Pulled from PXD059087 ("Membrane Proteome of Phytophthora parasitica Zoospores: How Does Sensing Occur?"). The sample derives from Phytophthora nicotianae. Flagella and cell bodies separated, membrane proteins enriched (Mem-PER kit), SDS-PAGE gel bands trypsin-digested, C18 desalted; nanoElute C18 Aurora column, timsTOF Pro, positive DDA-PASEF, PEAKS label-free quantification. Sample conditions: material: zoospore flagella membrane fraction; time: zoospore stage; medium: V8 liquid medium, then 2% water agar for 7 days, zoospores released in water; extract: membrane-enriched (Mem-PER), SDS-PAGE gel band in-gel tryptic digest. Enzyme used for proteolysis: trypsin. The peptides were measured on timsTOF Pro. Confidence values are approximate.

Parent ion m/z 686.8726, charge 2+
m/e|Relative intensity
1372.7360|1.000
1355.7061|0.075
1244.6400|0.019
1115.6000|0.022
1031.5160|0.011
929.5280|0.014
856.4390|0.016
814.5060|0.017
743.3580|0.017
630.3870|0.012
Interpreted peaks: y5 = 630.3870, y7 +AL = 814.5060, y8 +D = 929.5280, y10 +DA = 1115.6000, y11 +E = 1244.6400, b7 = 743.3580, b8 +I = 856.4390, precursor = 1372.7360
First choice: KEDADALIEQLK
Certainty: 90%
Chemical formula: C59H101N15O22
Calculated monoisotopic mass: 1371.7246 Da
Precursor error: +4.4 ppm
Intensity explained: 93%
Backbone bonds with an ion: 6 of 11
Neutral mass: 1371.731 Da
Residues whose order the peaks leave open: D3-A4, A6-L7, E9-K12